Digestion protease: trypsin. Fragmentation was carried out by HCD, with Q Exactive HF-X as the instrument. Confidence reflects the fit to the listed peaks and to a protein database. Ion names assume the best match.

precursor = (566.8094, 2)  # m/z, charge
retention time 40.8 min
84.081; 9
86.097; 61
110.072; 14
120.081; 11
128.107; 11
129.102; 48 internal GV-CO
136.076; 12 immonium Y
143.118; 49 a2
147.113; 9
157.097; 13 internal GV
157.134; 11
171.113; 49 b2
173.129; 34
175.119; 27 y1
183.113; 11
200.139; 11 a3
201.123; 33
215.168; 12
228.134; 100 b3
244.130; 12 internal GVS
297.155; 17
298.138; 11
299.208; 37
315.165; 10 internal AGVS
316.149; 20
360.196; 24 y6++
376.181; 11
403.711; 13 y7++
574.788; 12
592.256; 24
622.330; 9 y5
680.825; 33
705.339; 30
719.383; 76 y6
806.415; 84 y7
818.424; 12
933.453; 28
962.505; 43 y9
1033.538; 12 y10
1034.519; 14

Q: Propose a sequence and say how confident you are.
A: VAGVSPGQYVR
Confidence: near certain

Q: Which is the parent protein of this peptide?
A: V-type proton ATPase subunit C (Esi_0048_0106, D7G2Q6), residues 90 to 100.

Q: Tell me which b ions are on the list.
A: b2 and b3.

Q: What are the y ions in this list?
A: y1, y5, y6, y7, y9 and y10.

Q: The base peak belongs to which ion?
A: The annotation at m/z 228.134 is b3, which stands for the first 3 residues (VAG), charge 1+.